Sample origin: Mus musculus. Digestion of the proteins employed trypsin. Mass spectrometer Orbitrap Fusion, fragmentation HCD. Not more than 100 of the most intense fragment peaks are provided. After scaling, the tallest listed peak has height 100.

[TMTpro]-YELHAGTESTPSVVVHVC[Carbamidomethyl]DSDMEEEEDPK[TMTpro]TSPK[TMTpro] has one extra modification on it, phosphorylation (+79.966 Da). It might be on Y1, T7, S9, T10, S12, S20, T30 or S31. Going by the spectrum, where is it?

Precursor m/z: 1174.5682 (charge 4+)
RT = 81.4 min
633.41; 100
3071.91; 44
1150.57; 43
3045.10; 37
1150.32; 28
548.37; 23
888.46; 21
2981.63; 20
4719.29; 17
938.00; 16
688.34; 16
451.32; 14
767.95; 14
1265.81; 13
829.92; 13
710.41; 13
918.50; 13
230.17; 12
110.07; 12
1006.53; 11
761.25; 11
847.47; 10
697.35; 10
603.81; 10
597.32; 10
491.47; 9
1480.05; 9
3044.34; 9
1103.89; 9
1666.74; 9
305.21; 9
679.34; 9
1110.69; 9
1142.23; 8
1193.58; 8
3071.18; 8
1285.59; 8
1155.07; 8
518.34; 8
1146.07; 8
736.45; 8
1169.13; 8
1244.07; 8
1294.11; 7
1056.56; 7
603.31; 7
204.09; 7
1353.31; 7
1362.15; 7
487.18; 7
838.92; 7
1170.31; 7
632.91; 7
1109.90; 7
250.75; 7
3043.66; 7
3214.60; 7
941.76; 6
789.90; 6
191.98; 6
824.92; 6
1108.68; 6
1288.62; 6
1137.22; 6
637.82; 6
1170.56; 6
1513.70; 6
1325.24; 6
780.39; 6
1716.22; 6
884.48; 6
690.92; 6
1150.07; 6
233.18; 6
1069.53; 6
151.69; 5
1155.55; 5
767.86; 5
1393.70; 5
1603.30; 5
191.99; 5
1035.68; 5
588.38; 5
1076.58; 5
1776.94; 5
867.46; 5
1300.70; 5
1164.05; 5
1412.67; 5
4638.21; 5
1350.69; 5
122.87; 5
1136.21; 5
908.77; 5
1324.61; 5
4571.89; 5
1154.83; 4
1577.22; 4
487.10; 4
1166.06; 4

Judged by b14^2+ at 888.46, b15^2+ at 938.00 and b16^2+ at 1006.53, the fit is to S20 and not to S12. Ion evidence (b14^2+ at 888.46, b15^2+ at 938.00 and b16^2+ at 1006.53) fits S20, not T10. Fits S20, not T30: y6^2+ at 633.41, y4 at 736.45 and y6 at 1265.81. Position of the modification: S20. Written out: [TMTpro]-YELHAGTESTPSVVVHVC[Carbamidomethyl]DS[Phospho]DMEEEEDPK[TMTpro]TSPK[TMTpro].

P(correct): 99%
Assigned peaks: y1 (451.32), y2 (548.37), y4 (736.45), y6 (1265.81), y6^2+ (633.41), y7^2+ (690.92), y10^2+ (884.48), y14^2+ (1155.55), b2 (597.32), b3 (710.41), b4 (847.47), b5 (918.50), b7 (1076.58), b8^2+ (603.31), b10 (1393.70), b10^2+ (697.35), b13^2+ (838.92), b14^2+ (888.46), b15^2+ (938.00), b16^2+ (1006.53), b19^2+ (1193.58), y15-H3PO4^2+ (1164.05), y16-H3PO4^2+ (1244.07), y18-H3PO4^2+ (1362.15), b9-H2O^2+ (637.82), b10-H2O^2+ (688.34), b12-H2O^2+ (780.39), b13-H2O^2+ (829.92), b27-H3PO4^2+ (1666.74), parent-H3PO4^4+ (1150.07), parent-NH3^4+ (1170.31), H immonium (110.07), intact tag (305.21), b8^2+ 13C (603.81), parent-H3PO4^4+ 13C (1150.32), parent-H3PO4^4+ 13C2 (1150.57), parent-NH3^4+ 13C (1170.56)